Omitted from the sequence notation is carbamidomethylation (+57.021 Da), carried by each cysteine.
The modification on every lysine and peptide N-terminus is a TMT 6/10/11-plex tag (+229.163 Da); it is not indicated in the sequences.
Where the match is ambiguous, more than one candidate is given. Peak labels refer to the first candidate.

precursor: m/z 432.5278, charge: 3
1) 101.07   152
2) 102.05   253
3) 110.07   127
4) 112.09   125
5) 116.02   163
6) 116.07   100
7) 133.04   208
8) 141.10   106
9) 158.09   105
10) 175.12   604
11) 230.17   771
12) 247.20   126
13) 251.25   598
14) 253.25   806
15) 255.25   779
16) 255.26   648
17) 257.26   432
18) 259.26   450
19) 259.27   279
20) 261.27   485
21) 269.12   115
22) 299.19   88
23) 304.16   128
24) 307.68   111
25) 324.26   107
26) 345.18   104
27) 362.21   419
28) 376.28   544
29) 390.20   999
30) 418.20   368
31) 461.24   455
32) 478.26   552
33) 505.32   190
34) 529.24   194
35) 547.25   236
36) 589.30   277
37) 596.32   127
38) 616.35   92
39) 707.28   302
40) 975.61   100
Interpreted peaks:
ion	m/z
y1	175.12
y2	304.16
y3	418.20
y4	547.25
y5	707.28
b1	390.20
b2	461.24
b3	589.30
y1-NH3	158.09
y4-H2O	529.24
a1	362.21
imm. Q	101.07
imm. E	102.05
imm. R-NH3	112.09
imm. C(cam)	133.04
cleaved tag	230.17
Suggested sequence: CAQCENER
Estimated confidence: very high, 99%
Monoisotopic mass: 1294.5597 Da
Error: +1.4 ppm
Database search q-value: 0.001
Measured neutral mass: 1294.562 Da

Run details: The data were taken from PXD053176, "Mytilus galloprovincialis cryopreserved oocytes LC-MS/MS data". The material is from Mytilus galloprovincialis. Recorded for this sample: material: oocytes; multiplexed conditions: seawater control, DMSO 1.5 M, ethylene glycol 1.5 M, each cryoprotectant with flash freezing or monitored slow freezing; fraction: 1. Protein digestion was performed with trypsin. The instrument used was LTQ Orbitrap Elite.